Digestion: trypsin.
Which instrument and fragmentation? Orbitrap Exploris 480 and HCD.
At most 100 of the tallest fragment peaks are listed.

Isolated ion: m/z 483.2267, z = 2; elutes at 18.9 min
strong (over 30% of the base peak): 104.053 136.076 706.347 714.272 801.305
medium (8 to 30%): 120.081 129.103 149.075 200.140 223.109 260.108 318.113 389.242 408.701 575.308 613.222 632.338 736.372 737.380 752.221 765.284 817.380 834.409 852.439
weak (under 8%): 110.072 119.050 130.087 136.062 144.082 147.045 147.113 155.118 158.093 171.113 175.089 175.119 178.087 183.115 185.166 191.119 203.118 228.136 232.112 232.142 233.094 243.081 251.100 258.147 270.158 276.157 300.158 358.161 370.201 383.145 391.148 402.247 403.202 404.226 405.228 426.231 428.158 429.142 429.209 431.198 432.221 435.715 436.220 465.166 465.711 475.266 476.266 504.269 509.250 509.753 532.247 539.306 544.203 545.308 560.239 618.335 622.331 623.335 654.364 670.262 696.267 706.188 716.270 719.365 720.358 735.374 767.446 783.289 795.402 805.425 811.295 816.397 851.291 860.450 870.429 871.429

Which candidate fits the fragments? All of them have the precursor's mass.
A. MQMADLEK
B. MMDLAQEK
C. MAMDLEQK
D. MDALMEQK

Chosen: A (MQMADLEK). Match counts for b and y ions: 9 for A, 3 for B, 2 for C and 5 for D.

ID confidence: 99%
Peak identities: 147.113 (y1) | 276.157 (y2) | 389.242 (y3) | 504.269 (y4) | 575.308 (y5) | 706.347 (y6) | 834.409 (y7) | 260.108 (b2) | 391.148 (b3) | 129.103 (y1-H2O) | 130.087 (y1-NH3) | 258.147 (y2-H2O) | 816.397 (y7-H2O) | 817.380 (y7-NH3) | 408.701 (y7-H2O++) | 243.081 (b2-NH3) | 232.112 (a2) | 300.158 (int ADL) | 318.113 (int MAD) | 358.161 (int DLE) | 431.198 (int MADL) | 104.053 (immonium M)